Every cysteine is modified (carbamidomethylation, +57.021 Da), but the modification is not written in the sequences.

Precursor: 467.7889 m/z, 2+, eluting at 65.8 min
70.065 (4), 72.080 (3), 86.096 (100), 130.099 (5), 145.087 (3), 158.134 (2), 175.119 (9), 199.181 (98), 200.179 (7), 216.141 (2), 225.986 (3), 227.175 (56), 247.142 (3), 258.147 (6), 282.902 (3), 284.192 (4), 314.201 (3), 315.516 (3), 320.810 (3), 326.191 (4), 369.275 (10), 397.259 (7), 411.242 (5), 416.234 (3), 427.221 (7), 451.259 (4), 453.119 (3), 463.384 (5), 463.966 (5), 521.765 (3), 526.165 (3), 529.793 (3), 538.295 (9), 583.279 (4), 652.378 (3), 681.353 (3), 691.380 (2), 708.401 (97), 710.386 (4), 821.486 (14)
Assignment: IIGLSIYR (99%)
Calculated monoisotopic mass: 933.5648 Da | Explained intensity: 78% | Bond coverage: 6 of 7 | Protein: Phosphonate ABC transporter permease (phnE, I3R6I5) | Organism: Haloferax mediterranei | Precursor neutral mass: 933.563 Da | Order taken from the database: I6-Y7
Annotation: 86.096 = Imm-L/I; 199.181 = a2; 708.401 = y6; 227.175 = b2; 821.486 = y7; 538.295 = y4; 175.119 = y1; 411.242 = y7++; 284.192 = b3; 326.191 = y5++; 451.259 = y3; 691.380 = y6-NH3

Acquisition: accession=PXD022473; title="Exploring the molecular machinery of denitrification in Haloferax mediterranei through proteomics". The sample was sourced from Haloferax mediterranei ATCC 33500. The protein sample was treated with trypsin for digestion. Spectra were acquired by CID fragmentation.